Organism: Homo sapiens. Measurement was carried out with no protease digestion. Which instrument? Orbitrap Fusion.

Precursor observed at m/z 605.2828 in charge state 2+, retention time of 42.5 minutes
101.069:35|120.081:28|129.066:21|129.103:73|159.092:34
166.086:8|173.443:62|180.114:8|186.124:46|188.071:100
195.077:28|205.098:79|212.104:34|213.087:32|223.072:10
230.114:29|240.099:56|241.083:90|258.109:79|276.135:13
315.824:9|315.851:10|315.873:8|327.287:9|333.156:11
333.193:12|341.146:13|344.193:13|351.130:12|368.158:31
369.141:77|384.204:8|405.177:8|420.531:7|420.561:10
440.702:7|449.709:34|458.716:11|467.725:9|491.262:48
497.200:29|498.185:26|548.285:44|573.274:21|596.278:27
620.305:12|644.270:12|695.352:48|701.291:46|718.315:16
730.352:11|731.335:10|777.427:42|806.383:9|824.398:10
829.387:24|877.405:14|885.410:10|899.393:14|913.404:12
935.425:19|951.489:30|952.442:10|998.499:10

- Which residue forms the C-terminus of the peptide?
  Residue: tryptophan (W).

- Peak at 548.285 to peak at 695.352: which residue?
  The peaks are 147.067 apart, matching phenylalanine (F) with residue mass 147.068.

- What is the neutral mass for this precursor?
  1208.551 Da; that is (m/z − 1.00728) times 2.

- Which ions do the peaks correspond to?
  y1+ +W 205.098
y2+ +A 276.135
y4+ +KS 491.262
y5+ +G 548.285
y6+ +F 695.352
y7+ +E 824.398
b2+ +QE 258.109
y7-H2O+ 806.383
y8-NH3+ 935.425
b2-H2O+ 240.099
b2-NH3+ 241.083
b3-H2O+ 368.158
b3-NH3+ 369.141
b4-H2O+ 497.200
b4-NH3+ 498.185
b5-H2O+ 644.270
b6-H2O+ 701.291
b7-H2O+ 829.387
b8-H2O++ 458.716
a1+ 101.069
a2+ 230.114
prec-H2O++ 596.278
internal-GK 186.124
internal-FGK 333.193
internal-GKSA 344.193
internal-QEF 405.177
imm(F) 120.081
imm(W) 159.092

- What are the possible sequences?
  QEQEFGKSAW (99%)

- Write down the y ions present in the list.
  y1, y2, y4, y5, y6 and y7.